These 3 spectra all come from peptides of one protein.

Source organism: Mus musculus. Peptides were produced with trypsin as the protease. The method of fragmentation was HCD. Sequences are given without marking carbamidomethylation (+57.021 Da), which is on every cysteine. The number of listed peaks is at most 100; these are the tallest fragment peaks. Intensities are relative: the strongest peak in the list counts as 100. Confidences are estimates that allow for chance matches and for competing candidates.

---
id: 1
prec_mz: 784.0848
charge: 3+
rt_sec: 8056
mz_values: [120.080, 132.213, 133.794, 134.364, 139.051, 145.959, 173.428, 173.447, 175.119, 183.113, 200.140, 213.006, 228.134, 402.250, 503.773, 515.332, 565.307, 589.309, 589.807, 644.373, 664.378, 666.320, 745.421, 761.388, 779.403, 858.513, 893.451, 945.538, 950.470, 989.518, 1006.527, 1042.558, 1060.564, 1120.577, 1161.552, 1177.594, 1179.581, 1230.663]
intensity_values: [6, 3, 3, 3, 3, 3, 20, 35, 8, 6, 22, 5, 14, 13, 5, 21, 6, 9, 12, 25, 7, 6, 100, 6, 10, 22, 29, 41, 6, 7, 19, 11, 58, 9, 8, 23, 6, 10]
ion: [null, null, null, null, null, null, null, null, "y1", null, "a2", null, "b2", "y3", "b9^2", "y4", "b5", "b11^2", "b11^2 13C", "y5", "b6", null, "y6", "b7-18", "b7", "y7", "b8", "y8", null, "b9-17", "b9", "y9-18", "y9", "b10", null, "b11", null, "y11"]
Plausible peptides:
1) NLLSHVDNLNGLDSLTELNLR, firm

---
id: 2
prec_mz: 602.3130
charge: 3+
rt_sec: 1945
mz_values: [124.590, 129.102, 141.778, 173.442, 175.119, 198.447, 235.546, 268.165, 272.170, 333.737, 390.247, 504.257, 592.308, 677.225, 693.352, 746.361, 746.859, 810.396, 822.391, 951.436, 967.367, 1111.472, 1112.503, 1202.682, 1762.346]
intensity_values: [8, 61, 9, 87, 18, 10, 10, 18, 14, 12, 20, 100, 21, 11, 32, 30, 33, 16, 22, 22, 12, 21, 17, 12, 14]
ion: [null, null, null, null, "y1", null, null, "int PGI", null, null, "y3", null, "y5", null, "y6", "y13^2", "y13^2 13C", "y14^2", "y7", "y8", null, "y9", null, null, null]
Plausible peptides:
1) GKKPGIICEETSDSKR, firm

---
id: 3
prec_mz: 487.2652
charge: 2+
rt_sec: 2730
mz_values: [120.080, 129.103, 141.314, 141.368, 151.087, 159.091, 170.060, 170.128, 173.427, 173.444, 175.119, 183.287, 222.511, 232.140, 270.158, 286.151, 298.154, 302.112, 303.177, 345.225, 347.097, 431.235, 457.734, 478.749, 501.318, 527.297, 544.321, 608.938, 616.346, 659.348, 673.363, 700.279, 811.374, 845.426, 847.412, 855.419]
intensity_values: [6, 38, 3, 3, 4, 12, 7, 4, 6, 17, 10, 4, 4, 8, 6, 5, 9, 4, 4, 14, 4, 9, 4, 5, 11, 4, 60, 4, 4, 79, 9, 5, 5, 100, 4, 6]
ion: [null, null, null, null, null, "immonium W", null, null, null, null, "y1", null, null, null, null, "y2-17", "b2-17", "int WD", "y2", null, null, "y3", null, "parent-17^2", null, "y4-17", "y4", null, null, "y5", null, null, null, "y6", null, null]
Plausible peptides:
1) KWDLQQR, firm

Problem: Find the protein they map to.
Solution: Leucine-rich repeat-containing protein 49 (Lrrc49, Q91YK0).

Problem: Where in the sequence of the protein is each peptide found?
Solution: NLLSHVDNLNGLDSLTELNLR (210-230), KWDLQQR (348-354), GKKPGIICEETSDSKR (580-595).

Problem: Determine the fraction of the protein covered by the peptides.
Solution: 6% (44 of 686 residues).